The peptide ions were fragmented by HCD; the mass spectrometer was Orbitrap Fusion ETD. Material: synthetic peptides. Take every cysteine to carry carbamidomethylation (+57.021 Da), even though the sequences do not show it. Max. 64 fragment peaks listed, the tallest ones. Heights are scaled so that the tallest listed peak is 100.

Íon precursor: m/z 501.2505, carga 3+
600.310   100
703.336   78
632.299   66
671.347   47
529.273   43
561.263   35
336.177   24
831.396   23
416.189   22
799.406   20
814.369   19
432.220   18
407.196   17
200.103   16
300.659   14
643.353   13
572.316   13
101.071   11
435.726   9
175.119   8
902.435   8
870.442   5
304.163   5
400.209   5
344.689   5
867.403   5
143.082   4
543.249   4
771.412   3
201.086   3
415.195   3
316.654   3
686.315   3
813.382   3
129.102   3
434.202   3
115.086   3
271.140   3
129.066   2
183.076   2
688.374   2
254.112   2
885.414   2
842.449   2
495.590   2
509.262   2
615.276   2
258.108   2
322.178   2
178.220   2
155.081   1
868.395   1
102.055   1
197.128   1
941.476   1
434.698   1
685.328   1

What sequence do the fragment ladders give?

With m/z 501.2505 and charge 3+, the precursor has a neutral mass of 1500.730 Da.

y fragments, read from the C-terminus, starting with one water and one proton (19.018):
y1 175.119: +156.101 = R
y2 304.163: +129.044 = E
y3 432.220: +128.057 = Q
y4 561.263: +129.043 = E
y5 632.299: +71.036 = A
y6 703.336: +71.037 = A
y7 831.396: +128.060 = Q
y8 902.435: +71.039 = A
Subtract the last y ion from the whole peptide (MH+): 599.30 = a gap (residues unknown)

b series (read from the N-terminus; start 1.007, a proton):
b ion 416.189: +415.182 = a gap (residues unknown)
b ion 529.273: +113.084 = L/I
b ion 600.310: +71.037 = A
b ion 671.347: +71.037 = A
b ion 799.406: +128.059 = Q
b ion 870.442: +71.036 = A
b ion 941.476: +71.034 = A

Combined: [415.182 Da]LAAQAAEQER. These steps give only the mass of each gap. Each L may be isoleucine.

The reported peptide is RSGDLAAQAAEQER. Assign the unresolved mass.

- RSGD: calculated 415.182, observed 415.182
The peptide's calculated mass is 1500.728 Da.

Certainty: almost certain
Fragment matches: y1 at 175.119 | y2 at 304.163 | y3 at 432.220 | y4 at 561.263 | y5 at 632.299 | y5^2+ at 316.654 | y6 at 703.336 | y7 at 831.396 | y8 at 902.435 | b4 at 416.189 | b5 at 529.273 | b6 at 600.310 | b6^2+ at 300.659 | b7 at 671.347 | b7^2+ at 336.177 | b8 at 799.406 | b8^2+ at 400.209 | b9 at 870.442 | b9^2+ at 435.726 | b10 at 941.476 | y3-NH3 at 415.195 | y4-H2O at 543.249 | y5-NH3 at 615.276 | y6-H2O at 685.328 | y6-NH3 at 686.315 | y7-H2O at 813.382 | y7-NH3 at 814.369 | y7-H2O^2+ at 407.196 | y8-NH3 at 885.414 | a6 at 572.316 | a7 at 643.353 | a8 at 771.412 | a9 at 842.449 | internal-AA-CO at 115.086 | internal-AA at 143.082 | internal-AE-H2O at 183.076 | internal-AQ at 200.103 | internal-AE at 201.086 | internal-EQ at 258.108 | internal-AAQ at 271.140 | immonium Q at 101.071 | immonium E at 102.055